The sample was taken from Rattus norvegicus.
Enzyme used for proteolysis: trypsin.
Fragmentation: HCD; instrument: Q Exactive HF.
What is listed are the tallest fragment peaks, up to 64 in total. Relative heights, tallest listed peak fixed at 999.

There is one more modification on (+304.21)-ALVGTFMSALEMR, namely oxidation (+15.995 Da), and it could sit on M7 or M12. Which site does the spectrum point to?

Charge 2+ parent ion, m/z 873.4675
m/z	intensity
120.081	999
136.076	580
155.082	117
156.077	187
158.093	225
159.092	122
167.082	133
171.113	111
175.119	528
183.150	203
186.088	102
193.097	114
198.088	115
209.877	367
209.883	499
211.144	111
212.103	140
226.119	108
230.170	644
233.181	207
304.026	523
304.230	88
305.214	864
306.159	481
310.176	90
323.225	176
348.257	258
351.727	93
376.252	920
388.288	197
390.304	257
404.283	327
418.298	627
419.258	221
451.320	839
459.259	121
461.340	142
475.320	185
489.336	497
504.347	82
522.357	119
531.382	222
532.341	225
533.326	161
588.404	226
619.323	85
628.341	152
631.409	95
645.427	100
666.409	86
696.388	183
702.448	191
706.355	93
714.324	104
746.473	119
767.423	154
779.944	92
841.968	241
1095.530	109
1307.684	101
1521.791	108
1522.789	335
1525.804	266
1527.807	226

Site assignment: M7 ((+304.21)-ALVGTFM(+15.99)SALEMR). Ion(s) y2+ at 306.159, y5+ at 619.323 and y6+ at 706.355: match for M7, no match for M12.

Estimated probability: 99%
Annotation:
mz,ion
120.081,imm F
158.093,y1-NH3+
175.119,y1+
305.214,intact tag
306.159,y2+
348.257,a1+
376.252,b1+
461.340,a2+
489.336,b2+
588.404,b3+
619.323,y5+
645.427,b4+
706.355,y6+
746.473,b5+